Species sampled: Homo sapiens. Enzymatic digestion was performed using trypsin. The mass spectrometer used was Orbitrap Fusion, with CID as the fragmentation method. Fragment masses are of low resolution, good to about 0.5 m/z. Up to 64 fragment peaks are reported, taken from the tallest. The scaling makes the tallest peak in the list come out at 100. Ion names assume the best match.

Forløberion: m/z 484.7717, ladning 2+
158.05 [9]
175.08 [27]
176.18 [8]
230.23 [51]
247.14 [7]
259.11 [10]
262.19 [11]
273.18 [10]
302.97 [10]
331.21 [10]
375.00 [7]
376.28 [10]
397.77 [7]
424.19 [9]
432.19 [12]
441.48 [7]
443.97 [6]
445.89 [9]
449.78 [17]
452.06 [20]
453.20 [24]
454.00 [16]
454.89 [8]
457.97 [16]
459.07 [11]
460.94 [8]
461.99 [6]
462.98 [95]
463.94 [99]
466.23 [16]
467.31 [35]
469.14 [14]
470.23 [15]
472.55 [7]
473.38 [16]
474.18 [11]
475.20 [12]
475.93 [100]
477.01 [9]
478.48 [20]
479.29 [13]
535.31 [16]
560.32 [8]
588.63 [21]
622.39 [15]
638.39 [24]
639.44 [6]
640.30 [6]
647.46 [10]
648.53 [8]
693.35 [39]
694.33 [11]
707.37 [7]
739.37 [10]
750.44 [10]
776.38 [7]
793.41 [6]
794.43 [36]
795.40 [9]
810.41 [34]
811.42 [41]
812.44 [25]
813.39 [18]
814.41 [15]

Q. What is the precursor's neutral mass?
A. 967.529 Da, calculated as (m/z − 1.00728) × 2.

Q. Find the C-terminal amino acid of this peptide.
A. The residue is arginine (R).

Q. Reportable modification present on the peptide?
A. Yes, list a TMT 6/10/11-plex tag on the N-terminus.

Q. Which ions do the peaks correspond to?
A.
ion	m/z
y1-NH3	158.05
y1	175.08
y2-NH3	259.11
b1	331.21
precursor-H2O(2+)	475.93
b3	535.31
b4	622.39
y6	638.39
y6 M+1	639.44
b5	693.35
b5 M+1	694.33
b6-H2O	776.38
b6	794.43
b6 M+1	795.40

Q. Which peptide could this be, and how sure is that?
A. [TMT6plex]-TGFSATR
Estimated confidence: 90%